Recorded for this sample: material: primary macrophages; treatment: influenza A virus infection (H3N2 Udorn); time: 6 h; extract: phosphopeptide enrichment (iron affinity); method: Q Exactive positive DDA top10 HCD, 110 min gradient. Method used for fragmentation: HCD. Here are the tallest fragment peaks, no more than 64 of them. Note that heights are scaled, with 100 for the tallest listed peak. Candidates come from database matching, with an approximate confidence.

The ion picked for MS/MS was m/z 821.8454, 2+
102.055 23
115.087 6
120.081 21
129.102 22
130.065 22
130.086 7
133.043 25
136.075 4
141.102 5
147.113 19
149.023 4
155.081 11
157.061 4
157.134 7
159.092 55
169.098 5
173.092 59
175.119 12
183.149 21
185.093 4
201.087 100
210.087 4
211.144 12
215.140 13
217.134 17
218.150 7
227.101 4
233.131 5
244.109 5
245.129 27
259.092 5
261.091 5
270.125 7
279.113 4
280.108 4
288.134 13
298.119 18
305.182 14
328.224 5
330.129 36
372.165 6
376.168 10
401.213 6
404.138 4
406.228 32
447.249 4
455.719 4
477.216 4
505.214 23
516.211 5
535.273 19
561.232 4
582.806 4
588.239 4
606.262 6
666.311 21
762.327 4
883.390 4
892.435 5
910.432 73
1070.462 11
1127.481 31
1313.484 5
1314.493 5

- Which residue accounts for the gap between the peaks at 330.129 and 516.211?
  Gap of 186.082 observed, consistent with residue mass 186.079 for tryptophan (W).

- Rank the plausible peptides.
  AEEWGC(cam)PFMETSAK
Confidence in the match: very high, 99%

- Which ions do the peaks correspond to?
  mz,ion
102.055,immonium E
120.081,immonium F
129.102,y1-H2O
130.086,y1-NH3
133.043,immonium C(cam)
147.113,y1
159.092,immonium W
173.092,a2
201.087,b2
217.134,int PF-CO
218.150,y2
244.109,int WG
245.129,int PF
259.092,int EE
261.091,int ME
279.113,int FM
305.182,y3
330.129,b3
376.168,int PFM
404.138,int WGC(cam)
406.228,y4
455.719,y8 2+
505.214,int PFME
516.211,b4
535.273,y5
606.262,int PFMET
666.311,y6
910.432,y8
1070.462,y9
1127.481,y10

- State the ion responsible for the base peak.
  That peak, m/z 201.087, is b2: the first 2 residues (AE), charge 1+.

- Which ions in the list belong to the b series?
  b2, b3 and b4.

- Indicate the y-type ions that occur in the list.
  y1, y2, y3, y4, y5, y6, y8, y9 and y10.